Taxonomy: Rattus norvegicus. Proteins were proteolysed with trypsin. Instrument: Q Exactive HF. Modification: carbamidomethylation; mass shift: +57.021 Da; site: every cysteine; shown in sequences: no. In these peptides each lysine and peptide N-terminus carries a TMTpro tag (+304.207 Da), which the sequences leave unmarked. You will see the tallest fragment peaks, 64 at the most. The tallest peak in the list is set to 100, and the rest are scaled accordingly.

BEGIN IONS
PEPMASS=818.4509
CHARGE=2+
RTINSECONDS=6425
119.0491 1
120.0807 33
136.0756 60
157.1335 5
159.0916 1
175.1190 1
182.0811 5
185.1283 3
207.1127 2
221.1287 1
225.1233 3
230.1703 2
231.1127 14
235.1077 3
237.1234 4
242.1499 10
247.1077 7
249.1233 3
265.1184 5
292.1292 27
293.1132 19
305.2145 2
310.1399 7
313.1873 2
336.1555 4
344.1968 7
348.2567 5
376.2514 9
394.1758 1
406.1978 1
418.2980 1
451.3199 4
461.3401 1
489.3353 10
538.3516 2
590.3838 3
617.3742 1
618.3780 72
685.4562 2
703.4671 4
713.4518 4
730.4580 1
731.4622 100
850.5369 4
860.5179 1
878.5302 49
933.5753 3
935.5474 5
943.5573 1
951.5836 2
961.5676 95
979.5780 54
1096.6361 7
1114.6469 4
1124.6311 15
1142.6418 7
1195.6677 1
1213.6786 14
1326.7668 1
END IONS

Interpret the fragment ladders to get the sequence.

The precursor m/z of 818.4509 at charge 2+ translates to a neutral mass of 1634.887 Da.

b series, read from the N-terminus, starting from a proton (1.007):
b1 376.2514: +375.2441 = A with the terminal +304.21
b2 489.3353: +113.0839 = L/I
b3 618.3780: +129.0427 = E
b4 731.4622: +113.0842 = L/I
b5 878.5302: +147.0680 = F
b6 979.5780: +101.0478 = T
b7 1142.6418: +163.0638 = Y
b8 1213.6786: +71.0368 = A
b9 1326.7668: +113.0882 = L/I
Remainder from the last b ion to MH+ minus water: 291.12 = possibly Q + Y (order not shown)

Together the steps give ALELFTYAL<291.12>, with each open stretch written as its mass. Read L as L or I.

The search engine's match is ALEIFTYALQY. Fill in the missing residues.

291.12 = QY (calculated 291.122)
Calculated mass 1634.888 Da; observed 1634.887 Da.

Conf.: high
Peak assignments: 120.08 imm. F, 136.08 imm. Y, 157.13 internal AL-CO, 182.08 y1, 185.13 internal AL, 207.11 internal YA-CO, 221.13 internal FT-CO, 231.11 internal FT-H2O, 235.11 internal YA, 237.12 internal TY-CO, 242.15 internal LQ, 247.11 internal TY-H2O, 249.12 internal FT, 265.12 internal TY, 292.13 y2-H2O, 293.11 y2-NH3, 305.21 intact tag, 310.14 y2, 313.19 internal ALQ, 336.16 internal TYA, 348.26 a1, 376.25 b1, 406.20 y3-NH3, 461.34 a2, 489.34 b2, 590.38 a3, 618.38 b3, 703.47 a4, 713.45 b4-H2O, 731.46 b4, 850.54 a5, 860.52 b5-H2O, 878.53 b5, 951.58 a6, 961.57 b6-H2O, 979.58 b6, 1114.65 a7, 1124.63 b7-H2O, 1142.64 b7, 1195.67 b8-H2O, 1213.68 b8, 1326.77 b9